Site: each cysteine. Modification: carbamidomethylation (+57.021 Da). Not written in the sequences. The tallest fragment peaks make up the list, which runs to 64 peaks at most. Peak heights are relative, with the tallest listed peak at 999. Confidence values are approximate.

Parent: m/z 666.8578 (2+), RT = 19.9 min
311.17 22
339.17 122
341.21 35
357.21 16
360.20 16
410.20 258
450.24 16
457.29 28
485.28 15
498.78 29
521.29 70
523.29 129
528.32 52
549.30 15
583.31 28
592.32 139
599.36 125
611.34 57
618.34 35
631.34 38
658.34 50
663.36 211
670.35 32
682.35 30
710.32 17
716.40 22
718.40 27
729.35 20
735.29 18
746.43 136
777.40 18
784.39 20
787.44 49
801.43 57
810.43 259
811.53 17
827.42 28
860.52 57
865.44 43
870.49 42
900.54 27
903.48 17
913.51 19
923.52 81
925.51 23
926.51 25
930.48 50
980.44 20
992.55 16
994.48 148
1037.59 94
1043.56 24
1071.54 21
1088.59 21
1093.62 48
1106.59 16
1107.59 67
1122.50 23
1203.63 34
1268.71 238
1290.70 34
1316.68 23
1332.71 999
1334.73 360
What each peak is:
1332.71	parent
810.43	y7
410.20	b4
663.36	y6
592.32	y5
746.43	y7-CH4SO
523.29	b5
599.36	y6-CH4SO
339.17	b3
923.52	y8
521.29	y4
611.34	y11++
528.32	y5-CH4SO
658.34	parent-NH3++
1093.62	y10
457.29	y4-CH4SO
311.17	a3
Match: [Gln->pyro-Glu]-QQVALFAAAM[Oxidation]RK 0.99
Theoretical neutral mass: 1331.7020 Da
Mass error: -0.7 ppm
Share of listed intensity explained: 58%
Cleavages seen: 8 of 11
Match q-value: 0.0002
From protein: Acetoacetyl-CoA synthetase (Aacs, Q9D2R0)
Location: 136-147
Protein's organism: Mus musculus
Observed mass: 1331.701 Da
Residues whose order the peaks leave open: A9-K12

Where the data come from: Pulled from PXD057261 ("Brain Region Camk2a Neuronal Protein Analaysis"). Material from Mus musculus was analysed. Conditions of this sample: extract: BONCAT-labelled protein enrichment (DBCO beads). The enzyme used for digestion was trypsin. Acquired on timsTOF Pro.